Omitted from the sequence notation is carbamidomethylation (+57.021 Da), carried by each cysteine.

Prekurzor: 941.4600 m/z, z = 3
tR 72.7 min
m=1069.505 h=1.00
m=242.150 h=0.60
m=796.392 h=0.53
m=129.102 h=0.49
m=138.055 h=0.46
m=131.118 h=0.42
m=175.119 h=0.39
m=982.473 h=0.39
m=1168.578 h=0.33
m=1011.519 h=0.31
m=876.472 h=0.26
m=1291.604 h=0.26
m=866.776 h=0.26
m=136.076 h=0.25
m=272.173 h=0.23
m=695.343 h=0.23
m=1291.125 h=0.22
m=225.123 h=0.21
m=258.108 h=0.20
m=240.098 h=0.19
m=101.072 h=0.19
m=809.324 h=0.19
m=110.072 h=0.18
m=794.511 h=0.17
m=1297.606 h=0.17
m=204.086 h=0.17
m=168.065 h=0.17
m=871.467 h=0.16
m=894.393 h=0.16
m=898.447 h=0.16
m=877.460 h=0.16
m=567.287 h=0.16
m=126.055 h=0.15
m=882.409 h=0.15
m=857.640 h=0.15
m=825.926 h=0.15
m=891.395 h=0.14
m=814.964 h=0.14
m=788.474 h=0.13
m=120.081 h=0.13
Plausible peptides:
#1 LQEALQRGDKEEQEVSWTQYTQR (prob. 0.90)
Elemental formula: C120H188N36O43; Calculated mass: 2821.3631 Da; Share of listed intensity explained: 52%; Bond coverage: 10 of 22; Protein match: Rho GTPase-activating protein 4 (ARHGAP4, P98171); Position in protein: 464-486; Order not shown by the fragments: L1-Q2, E3-D9, K10-Q13, Y20-Q22
Identified fragments: {"Q immonium": 101.072, "Y immonium": 136.076, "y1": 175.119, "b2-17": 225.123, "int(QE-18)": 240.098, "b2": 242.150, "int(QE)": 258.108, "y4": 567.287, "y5": 695.343, "y6": 796.392, "y7": 982.473, "b9": 1011.519, "y8": 1069.505, "y9": 1168.578, "y21^2+": 1291.125, "y10": 1297.606}

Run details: Biological source: Homo sapiens. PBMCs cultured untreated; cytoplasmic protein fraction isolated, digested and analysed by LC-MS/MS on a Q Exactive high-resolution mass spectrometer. Experimental condition: material: peripheral blood mononuclear cells; treatment: untreated control; extract: cytoplasmic proteins; method: LC-MS/MS, Q Exactive. Protease used: trypsin. Note that fragmentation was by HCD.